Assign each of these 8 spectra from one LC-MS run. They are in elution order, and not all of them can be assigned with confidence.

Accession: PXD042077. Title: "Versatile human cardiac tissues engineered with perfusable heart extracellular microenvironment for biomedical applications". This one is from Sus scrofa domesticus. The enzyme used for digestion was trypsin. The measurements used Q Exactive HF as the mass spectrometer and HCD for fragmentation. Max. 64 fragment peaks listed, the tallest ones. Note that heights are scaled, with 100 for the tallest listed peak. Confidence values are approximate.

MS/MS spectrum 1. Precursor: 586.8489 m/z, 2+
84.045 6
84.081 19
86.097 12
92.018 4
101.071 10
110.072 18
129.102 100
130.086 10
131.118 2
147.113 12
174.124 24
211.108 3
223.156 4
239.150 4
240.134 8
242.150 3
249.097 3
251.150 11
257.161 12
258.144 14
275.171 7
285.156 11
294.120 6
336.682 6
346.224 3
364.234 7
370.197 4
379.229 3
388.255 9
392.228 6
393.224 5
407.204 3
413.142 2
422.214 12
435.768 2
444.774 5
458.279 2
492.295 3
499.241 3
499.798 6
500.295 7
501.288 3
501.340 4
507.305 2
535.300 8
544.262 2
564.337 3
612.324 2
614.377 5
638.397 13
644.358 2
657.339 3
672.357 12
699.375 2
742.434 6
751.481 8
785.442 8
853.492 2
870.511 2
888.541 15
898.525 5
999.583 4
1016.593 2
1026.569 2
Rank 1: (cam)-VQHIHLLQK, fairly high
Mods: carbamidomethylation on the N-terminus
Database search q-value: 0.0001
Precursor neutral mass: 1171.683 Da
What each peak is:
84.045 6 immonium Q-17
84.081 19 immonium K-17
86.097 12 immonium L/I
92.018 4 n/a
101.071 10 immonium Q
110.072 18 immonium H
129.102 100 a1
130.086 10 y1-17
131.118 2 n/a
147.113 12 y1
174.124 24 n/a
211.108 3 n/a
223.156 4 int(HI-28)
239.150 4 n/a
240.134 8 n/a
242.150 3 int(LQ)
249.097 3 n/a
251.150 11 int(HI)
257.161 12 a2
258.144 14 y2-17
275.171 7 y2
285.156 11 b2
294.120 6 n/a
336.682 6 b5(2+)
346.224 3 n/a
364.234 7 int(IHL)
370.197 4 n/a
379.229 3 n/a
388.255 9 y3
392.228 6 n/a
393.224 5 b6(2+)
407.204 3 n/a
413.142 2 n/a
422.214 12 b3
435.768 2 n/a
444.774 5 y7(2+)
458.279 2 n/a
492.295 3 int(HLLQ)
499.241 3 n/a
499.798 6 n/a
500.295 7 y8-17(2+)
501.288 3 n/a
501.340 4 y4
507.305 2 a4
535.300 8 b4
544.262 2 n/a
564.337 3 n/a
612.324 2 n/a
614.377 5 n/a
638.397 13 y5
644.358 2 a5
657.339 3 n/a
672.357 12 b5
699.375 2 n/a
742.434 6 n/a
751.481 8 y6
785.442 8 b6
853.492 2 n/a
870.511 2 n/a
888.541 15 y7
898.525 5 b7
999.583 4 n/a
1016.593 2 y8
1026.569 2 n/a

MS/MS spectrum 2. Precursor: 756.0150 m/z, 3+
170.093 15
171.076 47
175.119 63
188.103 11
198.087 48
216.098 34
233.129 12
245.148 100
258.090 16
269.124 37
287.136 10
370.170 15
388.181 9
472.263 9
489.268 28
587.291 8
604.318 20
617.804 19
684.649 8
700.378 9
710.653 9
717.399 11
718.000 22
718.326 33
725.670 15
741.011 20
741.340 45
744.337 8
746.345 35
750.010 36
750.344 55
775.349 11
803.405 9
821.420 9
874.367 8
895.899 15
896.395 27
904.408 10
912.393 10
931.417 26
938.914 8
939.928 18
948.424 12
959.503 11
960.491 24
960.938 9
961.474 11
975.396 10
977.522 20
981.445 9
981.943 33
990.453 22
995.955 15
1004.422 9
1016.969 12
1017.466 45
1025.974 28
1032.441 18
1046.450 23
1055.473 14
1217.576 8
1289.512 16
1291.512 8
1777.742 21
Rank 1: (cam)-GTATAC(cam)RPC(cam)PC(cam)PYIDASRR, medium
Precursor neutral mass: 2265.023 Da
What each peak is:
170.093 15 n/a
171.076 47 n/a
175.119 63 y1
188.103 11 a2
198.087 48 b2-18
216.098 34 b2
233.129 12 n/a
245.148 100 y4(2+)
258.090 16 int(PC(cam))
269.124 37 b3-18
287.136 10 b3
370.170 15 b4-18
388.181 9 b4
472.263 9 y4-17
489.268 28 y8(2+)
587.291 8 y5-17
604.318 20 y5
617.804 19 y10(2+)
684.649 8 n/a
700.378 9 y6-17
710.653 9 n/a
717.399 11 y6
718.000 22 y18(3+)
718.326 33 n/a
725.670 15 n/a
741.011 20 n/a
741.340 45 n/a
744.337 8 n/a
746.345 35 y12(2+)
750.010 36 parent-18(3+)
750.344 55 parent-17(3+)
775.349 11 b7
803.405 9 n/a
821.420 9 n/a
874.367 8 n/a
895.899 15 y14-17(2+)
896.395 27 y14-17(2+) 13C
904.408 10 y14(2+)
912.393 10 n/a
931.417 26 y15-17(2+)
938.914 8 n/a
939.928 18 y15(2+)
948.424 12 n/a
959.503 11 y8-18
960.491 24 y8-17
960.938 9 n/a
961.474 11 n/a
975.396 10 n/a
977.522 20 y8
981.445 9 y16-18(2+)
981.943 33 y16-17(2+)
990.453 22 y16(2+)
995.955 15 n/a
1004.422 9 n/a
1016.969 12 y17-18(2+)
1017.466 45 y17-17(2+)
1025.974 28 y17(2+)
1032.441 18 b9
1046.450 23 b18(2+)
1055.473 14 n/a
1217.576 8 y10-17
1289.512 16 b11
1291.512 8 n/a
1777.742 21 b15

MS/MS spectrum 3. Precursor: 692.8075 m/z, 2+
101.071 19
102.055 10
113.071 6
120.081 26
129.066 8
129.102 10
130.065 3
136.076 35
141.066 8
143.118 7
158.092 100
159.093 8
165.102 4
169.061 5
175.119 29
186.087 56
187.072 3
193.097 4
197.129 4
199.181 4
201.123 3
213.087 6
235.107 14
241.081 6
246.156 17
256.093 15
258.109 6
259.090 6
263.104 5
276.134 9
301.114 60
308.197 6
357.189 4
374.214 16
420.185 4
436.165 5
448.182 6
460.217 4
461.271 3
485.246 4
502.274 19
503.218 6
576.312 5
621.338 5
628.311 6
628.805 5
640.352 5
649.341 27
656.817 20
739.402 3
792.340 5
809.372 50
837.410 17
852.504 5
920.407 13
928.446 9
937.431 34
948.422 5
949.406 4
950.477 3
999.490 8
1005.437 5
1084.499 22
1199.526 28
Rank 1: (cam)-GADFQC(cam)FQQAR, medium
Precursor neutral mass: 1383.600 Da
What each peak is:
101.071 19 immonium Q
102.055 10 n/a
113.071 6 n/a
120.081 26 immonium F
129.066 8 n/a
129.102 10 n/a
130.065 3 n/a
136.076 35 n/a
141.066 8 n/a
143.118 7 n/a
158.092 100 a2
159.093 8 n/a
165.102 4 n/a
169.061 5 n/a
175.119 29 y1
186.087 56 b2
187.072 3 int(AD)
193.097 4 n/a
197.129 4 n/a
199.181 4 n/a
201.123 3 n/a
213.087 6 n/a
235.107 14 int(DF-28)
241.081 6 n/a
246.156 17 y2
256.093 15 n/a
258.109 6 n/a
259.090 6 n/a
263.104 5 int(DF)
276.134 9 int(FQ)
301.114 60 b3
308.197 6 n/a
357.189 4 y3-17
374.214 16 y3
420.185 4 a4
436.165 5 int(FQC(cam))
448.182 6 b4
460.217 4 n/a
461.271 3 n/a
485.246 4 y4-17
502.274 19 y4
503.218 6 n/a
576.312 5 n/a
621.338 5 n/a
628.311 6 n/a
628.805 5 n/a
640.352 5 n/a
649.341 27 y5
656.817 20 n/a
739.402 3 n/a
792.340 5 y6-17
809.372 50 y6
837.410 17 n/a
852.504 5 n/a
920.407 13 y7-17
928.446 9 n/a
937.431 34 y7
948.422 5 n/a
949.406 4 n/a
950.477 3 n/a
999.490 8 n/a
1005.437 5 n/a
1084.499 22 y8
1199.526 28 y9

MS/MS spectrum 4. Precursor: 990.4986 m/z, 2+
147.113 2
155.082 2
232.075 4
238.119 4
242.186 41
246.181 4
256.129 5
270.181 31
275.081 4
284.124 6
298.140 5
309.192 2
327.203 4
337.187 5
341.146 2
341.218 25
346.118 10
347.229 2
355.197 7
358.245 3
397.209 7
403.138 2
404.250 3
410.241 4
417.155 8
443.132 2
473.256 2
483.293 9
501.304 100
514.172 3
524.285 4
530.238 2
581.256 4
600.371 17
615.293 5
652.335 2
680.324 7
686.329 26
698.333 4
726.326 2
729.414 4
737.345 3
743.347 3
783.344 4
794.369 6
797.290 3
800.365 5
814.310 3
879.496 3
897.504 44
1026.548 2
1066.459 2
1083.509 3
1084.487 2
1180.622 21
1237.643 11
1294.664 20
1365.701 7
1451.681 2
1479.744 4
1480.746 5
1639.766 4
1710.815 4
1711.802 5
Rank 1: (cam)-VLAC(cam)NAGGPGEPAEVPGTVK, medium
Precursor neutral mass: 1978.983 Da
What each peak is:
147.113 2 y1
155.082 2 int(GP)
232.075 4 int(AC(cam))
238.119 4 int(PGT-18)
242.186 41 a2
246.181 4 y2
256.129 5 int(PGT)
270.181 31 b2
275.081 4 int(C(cam)N)
284.124 6 int(PGE)
298.140 5 int(EPA)
309.192 2 n/a
327.203 4 n/a
337.187 5 n/a
341.146 2 int(GPGE)
341.218 25 b3
346.118 10 int(AC(cam)N)
347.229 2 y3
355.197 7 int(VPGT)
358.245 3 n/a
397.209 7 int(PAEV)
403.138 2 int(C(cam)NAG)
404.250 3 y4
410.241 4 n/a
417.155 8 int(AC(cam)NA)
443.132 2 n/a
473.256 2 n/a
483.293 9 y5-18
501.304 100 y5
514.172 3 n/a
524.285 4 n/a
530.238 2 n/a
581.256 4 int(PGEPAE)
600.371 17 y6
615.293 5 b5
652.335 2 n/a
680.324 7 n/a
686.329 26 b6
698.333 4 n/a
726.326 2 b7-17
729.414 4 y7
737.345 3 n/a
743.347 3 b7
783.344 4 b8-17
794.369 6 n/a
797.290 3 n/a
800.365 5 b8
814.310 3 n/a
879.496 3 y9-18
897.504 44 y9
1026.548 2 y10
1066.459 2 b11-17
1083.509 3 n/a
1084.487 2 n/a
1180.622 21 y12
1237.643 11 y13
1294.664 20 y14
1365.701 7 y15
1451.681 2 n/a
1479.744 4 y16
1480.746 5 y16 13C
1639.766 4 y17
1710.815 4 y18
1711.802 5 n/a

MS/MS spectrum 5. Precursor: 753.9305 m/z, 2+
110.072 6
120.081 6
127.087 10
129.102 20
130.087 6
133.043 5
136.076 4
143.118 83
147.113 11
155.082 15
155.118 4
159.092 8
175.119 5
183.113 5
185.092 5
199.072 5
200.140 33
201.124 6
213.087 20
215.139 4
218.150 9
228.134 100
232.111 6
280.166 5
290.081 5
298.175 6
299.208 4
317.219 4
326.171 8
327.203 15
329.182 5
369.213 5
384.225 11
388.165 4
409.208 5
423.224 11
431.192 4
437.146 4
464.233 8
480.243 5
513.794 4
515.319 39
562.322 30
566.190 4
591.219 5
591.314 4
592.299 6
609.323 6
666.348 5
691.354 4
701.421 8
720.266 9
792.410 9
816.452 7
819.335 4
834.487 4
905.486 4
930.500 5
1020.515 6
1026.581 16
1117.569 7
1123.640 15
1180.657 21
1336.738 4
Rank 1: (cam)-IGVGPPLDSVPTVAK, fairly high
Mods: carbamidomethylation on the N-terminus
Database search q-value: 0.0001
Precursor neutral mass: 1505.846 Da
What each peak is:
110.072 6 n/a
120.081 6 n/a
127.087 10 int(GP-28)
129.102 20 y1-18
130.087 6 y1-17
133.043 5 n/a
136.076 4 n/a
143.118 83 a1
147.113 11 y1
155.082 15 int(GP)
155.118 4 n/a
159.092 8 n/a
175.119 5 n/a
183.113 5 n/a
185.092 5 n/a
199.072 5 n/a
200.140 33 a2
201.124 6 y2-17
213.087 20 n/a
215.139 4 n/a
218.150 9 y2
228.134 100 b2
232.111 6 n/a
280.166 5 int(VPT-18)
290.081 5 n/a
298.175 6 int(VPT)
299.208 4 a3
317.219 4 y3
326.171 8 int(PLD)
327.203 15 b3
329.182 5 n/a
369.213 5 int(PTVA)
384.225 11 b4
388.165 4 n/a
409.208 5 n/a
423.224 11 int(PPLD)
431.192 4 n/a
437.146 4 n/a
464.233 8 n/a
480.243 5 n/a
513.794 4 y10(2+)
515.319 39 y5
562.322 30 y11(2+)
566.190 4 n/a
591.219 5 n/a
591.314 4 n/a
592.299 6 n/a
609.323 6 int(PPLDSV)
666.348 5 n/a
691.354 4 n/a
701.421 8 y7
720.266 9 n/a
792.410 9 n/a
816.452 7 y8
819.335 4 n/a
834.487 4 n/a
905.486 4 n/a
930.500 5 n/a
1020.515 6 n/a
1026.581 16 y10
1117.569 7 n/a
1123.640 15 y11
1180.657 21 y12
1336.738 4 y14

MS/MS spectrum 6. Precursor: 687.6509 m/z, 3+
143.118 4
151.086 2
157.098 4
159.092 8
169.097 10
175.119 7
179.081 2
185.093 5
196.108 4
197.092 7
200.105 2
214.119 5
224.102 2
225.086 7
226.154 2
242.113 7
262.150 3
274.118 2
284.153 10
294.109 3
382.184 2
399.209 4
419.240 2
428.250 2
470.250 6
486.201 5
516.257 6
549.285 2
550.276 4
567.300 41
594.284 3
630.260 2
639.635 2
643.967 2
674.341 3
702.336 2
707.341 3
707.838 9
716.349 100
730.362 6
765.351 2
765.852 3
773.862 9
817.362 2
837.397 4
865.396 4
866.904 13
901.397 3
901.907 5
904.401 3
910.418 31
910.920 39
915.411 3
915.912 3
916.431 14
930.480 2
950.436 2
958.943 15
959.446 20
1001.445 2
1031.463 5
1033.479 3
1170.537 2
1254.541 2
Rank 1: (cam)-SPSWDPFRDWYPAHSR, fairly high
Mods: carbamidomethylation on the N-terminus
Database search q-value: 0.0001
Precursor neutral mass: 2059.931 Da
What each peak is:
143.118 4 n/a
151.086 2 n/a
157.098 4 int(PS-28)
159.092 8 immonium W
169.097 10 int(PA)
175.119 7 y1
179.081 2 n/a
185.093 5 int(PS)
196.108 4 n/a
197.092 7 n/a
200.105 2 n/a
214.119 5 a2
224.102 2 b2-18
225.086 7 n/a
226.154 2 n/a
242.113 7 b2
262.150 3 y2
274.118 2 int(SW)
284.153 10 y5(2+)
294.109 3 n/a
382.184 2 y3-17
399.209 4 y3
419.240 2 n/a
428.250 2 n/a
470.250 6 y4
486.201 5 int(PSWD)
516.257 6 int(DPFR)
549.285 2 y5-18
550.276 4 y5-17
567.300 41 y5
594.284 3 y9(2+)
630.260 2 n/a
639.635 2 y15(3+)
643.967 2 n/a
674.341 3 n/a
702.336 2 int(PFRDW)
707.341 3 y11-18(2+)
707.838 9 y11-17(2+)
716.349 100 y11(2+)
730.362 6 y6
765.351 2 y12-17(2+)
765.852 3 y12-17(2+) 13C
773.862 9 y12(2+)
817.362 2 n/a
837.397 4 n/a
865.396 4 int(PFRDWY)
866.904 13 y13(2+)
901.397 3 n/a
901.907 5 y14-17(2+)
904.401 3 n/a
910.418 31 y14(2+)
910.920 39 y14(2+) 13C
915.411 3 n/a
915.912 3 n/a
916.431 14 n/a
930.480 2 n/a
950.436 2 y15-17(2+)
958.943 15 y15(2+)
959.446 20 y15(2+) 13C
1001.445 2 n/a
1031.463 5 y8
1033.479 3 n/a
1170.537 2 y9-17
1254.541 2 n/a

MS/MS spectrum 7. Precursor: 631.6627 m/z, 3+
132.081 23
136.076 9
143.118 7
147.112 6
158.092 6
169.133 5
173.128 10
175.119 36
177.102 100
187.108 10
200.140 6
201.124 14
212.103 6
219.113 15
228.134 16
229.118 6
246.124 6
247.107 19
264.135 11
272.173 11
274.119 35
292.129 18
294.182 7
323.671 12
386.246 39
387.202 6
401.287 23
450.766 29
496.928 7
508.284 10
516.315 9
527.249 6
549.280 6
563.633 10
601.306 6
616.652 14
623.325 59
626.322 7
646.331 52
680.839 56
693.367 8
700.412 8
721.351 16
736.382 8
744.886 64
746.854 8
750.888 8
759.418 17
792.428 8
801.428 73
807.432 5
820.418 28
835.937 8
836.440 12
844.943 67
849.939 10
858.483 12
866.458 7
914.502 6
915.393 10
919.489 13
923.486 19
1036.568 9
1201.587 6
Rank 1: (cam)-FSLKDTEDEVRDIIR, fairly high
Mods: carbamidomethylation on the N-terminus
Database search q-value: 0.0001
Precursor neutral mass: 1891.966 Da
What each peak is:
132.081 23 n/a
136.076 9 n/a
143.118 7 n/a
147.112 6 n/a
158.092 6 y1-17
169.133 5 n/a
173.128 10 int(SL-28)
175.119 36 y1
177.102 100 a1
187.108 10 n/a
200.140 6 n/a
201.124 14 int(SL)
212.103 6 n/a
219.113 15 n/a
228.134 16 n/a
229.118 6 int(EV)
246.124 6 n/a
247.107 19 n/a
264.135 11 a2
272.173 11 n/a
274.119 35 b2-18
292.129 18 b2
294.182 7 n/a
323.671 12 n/a
386.246 39 y6(2+)
387.202 6 b3-18
401.287 23 y3
450.766 29 y7(2+)
496.928 7 y12(3+)
508.284 10 y8(2+)
516.315 9 y4
527.249 6 n/a
549.280 6 n/a
563.633 10 y14(3+)
601.306 6 n/a
616.652 14 n/a
623.325 59 y10(2+)
626.322 7 n/a
646.331 52 n/a
680.839 56 y11(2+)
693.367 8 n/a
700.412 8 n/a
721.351 16 n/a
736.382 8 n/a
744.886 64 y12(2+)
746.854 8 b12(2+)
750.888 8 n/a
759.418 17 n/a
792.428 8 y13-18(2+)
801.428 73 y13(2+)
807.432 5 n/a
820.418 28 n/a
835.937 8 y14-18(2+)
836.440 12 y14-17(2+)
844.943 67 y14(2+)
849.939 10 n/a
858.483 12 n/a
866.458 7 n/a
914.502 6 n/a
915.393 10 n/a
919.489 13 n/a
923.486 19 n/a
1036.568 9 n/a
1201.587 6 n/a

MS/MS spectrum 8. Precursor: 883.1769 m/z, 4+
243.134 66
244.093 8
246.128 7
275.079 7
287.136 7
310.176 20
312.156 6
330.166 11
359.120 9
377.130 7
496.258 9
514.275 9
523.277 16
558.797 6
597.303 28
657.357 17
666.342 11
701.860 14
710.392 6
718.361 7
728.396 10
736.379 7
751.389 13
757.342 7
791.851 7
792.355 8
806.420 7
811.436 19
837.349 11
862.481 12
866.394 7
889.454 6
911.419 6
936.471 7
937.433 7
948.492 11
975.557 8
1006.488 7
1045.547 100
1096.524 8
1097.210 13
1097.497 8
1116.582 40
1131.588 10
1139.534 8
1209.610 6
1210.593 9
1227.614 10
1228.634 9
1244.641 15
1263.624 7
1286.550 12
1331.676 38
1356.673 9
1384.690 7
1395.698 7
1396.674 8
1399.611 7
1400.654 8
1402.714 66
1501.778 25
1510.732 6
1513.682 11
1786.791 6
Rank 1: IESSSDSLAN(deam)GHTLDLNC(cam)LVASQAPHTITWYK, low; IESSSDSLANGHTLDLN(deam)C(cam)LVASQAPHTITWYK, very low
The site of the modification is ambiguous.
Precursor neutral mass: 3528.678 Da
What each peak is for the leading candidate:
243.134 66 b2
244.093 8 int(AN(deam)G)
246.128 7 n/a
275.079 7 int(NC(cam))
287.136 7 int(ASQ)
310.176 20 y2
312.156 6 b3-18
330.166 11 b3
359.120 9 n/a
377.130 7 int(SSSD)
496.258 9 y3
514.275 9 y8-18(2+)
523.277 16 y8(2+)
558.797 6 y9(2+)
597.303 28 y4
657.357 17 n/a
666.342 11 y11(2+)
701.860 14 y12(2+)
710.392 6 y5
718.361 7 n/a
728.396 10 n/a
736.379 7 int(PHTITW)
751.389 13 y13(2+)
757.342 7 n/a
791.851 7 n/a
792.355 8 n/a
806.420 7 n/a
811.436 19 y6
837.349 11 n/a
862.481 12 n/a
866.394 7 n/a
889.454 6 n/a
911.419 6 n/a
936.471 7 y16-17(2+)
937.433 7 n/a
948.492 11 y7
975.557 8 n/a
1006.488 7 n/a
1045.547 100 y8
1096.524 8 y30(3+)
1097.210 13 n/a
1097.497 8 n/a
1116.582 40 y9
1131.588 10 n/a
1139.534 8 y31(3+)
1209.610 6 n/a
1210.593 9 n/a
1227.614 10 y10-17
1228.634 9 n/a
1244.641 15 y10
1263.624 7 n/a
1286.550 12 n/a
1331.676 38 y11
1356.673 9 n/a
1384.690 7 y12-18
1395.698 7 n/a
1396.674 8 n/a
1399.611 7 n/a
1400.654 8 n/a
1402.714 66 y12
1501.778 25 y13
1510.732 6 n/a
1513.682 11 n/a
1786.791 6 n/a